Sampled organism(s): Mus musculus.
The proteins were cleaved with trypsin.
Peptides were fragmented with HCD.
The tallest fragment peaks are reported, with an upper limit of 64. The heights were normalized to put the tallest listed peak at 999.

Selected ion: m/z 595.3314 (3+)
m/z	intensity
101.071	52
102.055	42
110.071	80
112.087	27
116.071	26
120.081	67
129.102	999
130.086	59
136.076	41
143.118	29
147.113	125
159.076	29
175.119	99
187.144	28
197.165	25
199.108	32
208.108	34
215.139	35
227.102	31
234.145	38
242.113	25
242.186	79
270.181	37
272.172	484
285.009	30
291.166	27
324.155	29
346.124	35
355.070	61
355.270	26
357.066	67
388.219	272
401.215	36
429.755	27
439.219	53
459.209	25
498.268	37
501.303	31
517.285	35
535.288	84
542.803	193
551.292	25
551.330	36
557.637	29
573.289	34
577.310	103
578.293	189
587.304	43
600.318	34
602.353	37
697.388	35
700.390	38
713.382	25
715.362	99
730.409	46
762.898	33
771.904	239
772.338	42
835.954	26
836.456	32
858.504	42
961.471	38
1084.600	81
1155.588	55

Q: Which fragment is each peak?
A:
y1: 147.113
y2: 234.145
y3: 291.166
y4: 388.219
y5: 501.303
y6: 602.353
y7: 730.409
y8: 858.504
y8^2: 429.755
y10: 1084.600
y10^2: 542.803
y11^2: 600.318
y13^2: 715.362
y14^2: 771.904
y15^2: 835.954
y15^3: 557.637
b2: 242.186
b3: 355.270
b6: 700.390
y1-H2O: 129.102
y1-NH3: 130.086
y7-NH3: 713.382
y14-H2O^2: 762.898
PGS internal: 242.113
TED internal: 346.124
LTED internal: 459.209
PEKQTL internal: 697.388
imm(Q): 101.071
imm(E): 102.055
y15^2 iso1: 836.456

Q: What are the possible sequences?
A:
1) IKLTEDPEKQTLPGSK [99%]